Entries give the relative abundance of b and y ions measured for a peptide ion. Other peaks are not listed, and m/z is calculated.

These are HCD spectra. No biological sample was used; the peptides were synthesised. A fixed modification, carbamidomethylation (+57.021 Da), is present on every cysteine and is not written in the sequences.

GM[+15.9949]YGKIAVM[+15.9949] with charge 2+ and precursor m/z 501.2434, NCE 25
(166.053, 70) [y1]
(205.064, 55) [b2]
(265.122, 19) [y2]
(336.159, 6) [y3]
(368.127, 9) [b3]
(369.186, 2) [b7++]
(399.215, 3) [y7++]
(418.720, 1) [b8++]
(425.149, 2) [b4]
(449.243, 5) [y4]
(472.733, 9) [y8++]
(553.244, 2) [b5]
(577.338, 4) [y5]
(634.359, 41) [y6]
(666.328, 6) [b6]
(737.365, 19) [b7]
(797.423, 100) [y7]
(836.433, 35) [b8]

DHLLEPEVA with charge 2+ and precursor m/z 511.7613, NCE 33
(189.123, 39) [y2]
(253.093, 37) [b2]
(304.656, 3) [b5++]
(353.182, 8) [b6++]
(366.177, 64) [b3]
(415.219, 5) [y4]
(417.703, 3) [b7++]
(479.261, 37) [b4]
(608.304, 100) [b5]
(705.357, 5) [b6]
(834.399, 39) [b7]

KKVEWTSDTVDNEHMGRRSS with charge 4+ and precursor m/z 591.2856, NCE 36
(106.050, 10) [y1]
(129.102, 76) [b2++]
(169.100, 2) [y4+++]
(193.082, 4) [y2]
(257.197, 9) [b2]
(287.161, 2) [b7+++]
(336.197, 3) [b5++]
(347.177, 1) [y6++]
(349.183, 6) [y3]
(356.266, 6) [b3]
(386.721, 5) [b6++]
(396.844, 1) [y10+++]
(415.706, 23) [y7++]
(429.867, 3) [y11+++]
(463.549, 2) [y12+++]
(480.227, 5) [y8++]
(485.308, 7) [b4]
(487.751, 6) [b8++]
(537.249, 88) [y9++]
(557.265, 1) [b14+++]
(562.306, 2) [y5]
(594.762, 100) [y10++]
(644.297, 55) [y11++]
(671.388, 9) [b5]
(693.346, 2) [y6]
(694.820, 75) [y12++]
(745.347, 1) [y19+++]
(752.334, 59) [y13++]
(795.850, 70) [y14++]
(830.405, 3) [y7]
(846.374, 15) [y15++]
(974.494, 3) [b8]
(1075.542, 2) [b9]

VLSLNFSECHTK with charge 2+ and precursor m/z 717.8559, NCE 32
(147.113, 8) [y1]
(213.160, 90) [b2]
(248.160, 17) [y2]
(300.192, 57) [b3]
(385.219, 26) [y3]
(413.276, 2) [b4]
(454.700, 4) [y7++]
(511.722, 16) [y8++]
(527.319, 3) [b5]
(545.250, 36) [y4]
(568.264, 10) [y9++]
(611.780, 23) [y10++]
(668.322, 8) [y11++]
(674.293, 20) [y5]
(761.325, 83) [y6]
(908.393, 68) [y7]
(1022.436, 100) [y8]
(1135.520, 29) [y9]
(1187.551, 6) [b10]
(1222.552, 92) [y10]
(1335.636, 5) [y11]